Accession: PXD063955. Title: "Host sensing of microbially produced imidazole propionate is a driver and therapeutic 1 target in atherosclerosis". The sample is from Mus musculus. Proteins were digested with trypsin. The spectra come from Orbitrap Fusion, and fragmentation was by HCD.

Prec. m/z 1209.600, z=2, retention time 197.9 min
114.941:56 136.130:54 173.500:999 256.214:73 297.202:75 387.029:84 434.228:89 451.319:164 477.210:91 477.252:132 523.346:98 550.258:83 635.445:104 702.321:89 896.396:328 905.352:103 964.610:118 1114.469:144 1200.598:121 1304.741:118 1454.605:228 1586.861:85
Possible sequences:
* [Acetyl]-MERPQPDSMPQDLSEALK[TMTpro] [very likely, 90%]
PTMs: acetylation on the N-terminus and a TMTpro tag on K18
Monoisotopic mass: 2417.1891 Da
Explained intensity: 39%
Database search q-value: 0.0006
Taxon: Mus musculus
Observed mass: 2417.185 Da
Residues whose order the peaks leave open: M1-D7, S8-M9, P10-D12, L13-E15, A16-L17
Matched peaks:
- y1, 451.319
- y3, 635.445
- y6, 964.610
- y9, 1304.741
- b7, 896.396
- b9, 1114.469
- b12, 1454.605
- parent-H2O++, 1200.598